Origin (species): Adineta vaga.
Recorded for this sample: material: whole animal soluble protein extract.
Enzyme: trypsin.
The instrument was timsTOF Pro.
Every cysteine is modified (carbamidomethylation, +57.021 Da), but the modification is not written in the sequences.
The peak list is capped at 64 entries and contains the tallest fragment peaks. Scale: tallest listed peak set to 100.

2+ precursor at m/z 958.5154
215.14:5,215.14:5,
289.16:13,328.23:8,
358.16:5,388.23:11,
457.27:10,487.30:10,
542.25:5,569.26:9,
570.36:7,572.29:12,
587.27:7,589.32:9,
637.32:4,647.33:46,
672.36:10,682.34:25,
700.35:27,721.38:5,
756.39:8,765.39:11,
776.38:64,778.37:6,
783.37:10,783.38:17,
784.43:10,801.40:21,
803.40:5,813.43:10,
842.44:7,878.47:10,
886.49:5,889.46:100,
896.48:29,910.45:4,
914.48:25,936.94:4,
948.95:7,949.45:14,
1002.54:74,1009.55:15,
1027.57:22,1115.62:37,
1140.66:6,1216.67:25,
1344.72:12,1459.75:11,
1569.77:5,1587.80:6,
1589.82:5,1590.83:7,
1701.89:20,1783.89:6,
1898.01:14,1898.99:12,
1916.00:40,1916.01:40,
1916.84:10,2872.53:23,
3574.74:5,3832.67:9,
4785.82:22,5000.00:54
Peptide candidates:
1. TILEDQTLILECVVNR (99%)
PTMs: only the fixed ones
Calculated mass: 1915.0085 Da
Precursor error: +4.1 ppm
Explained intensity: 66%
Backbone bonds with an ion: 13 of 15
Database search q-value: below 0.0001
Fragment annotation: 889.46 -> y7 | 1002.54 -> y8 | 776.38 -> y6 | 647.33 -> y5 | 1916.01 -> p | 1115.62 -> y9 | 896.48 -> b8-H2O | 700.35 -> b6 | 682.34 -> b6-H2O | 1216.67 -> y10 | 914.48 -> b8 | 1027.57 -> b9 | 801.40 -> b7 | 1701.89 -> y14 | 783.38 -> b7-H2O | 1009.55 -> b9-H2O | 289.16 -> y2 | 572.29 -> b5 | 1344.72 -> y11 | 1459.75 -> y12 | 388.23 -> y3 | 487.30 -> y4 | 672.36 -> a6 | 457.27 -> b4 | 328.23 -> b3 | 842.44 -> y14-H2O 2+ | 1140.66 -> b10 | 721.38 -> y12-H2O 2+ | 215.14 -> b2 | 886.49 -> a8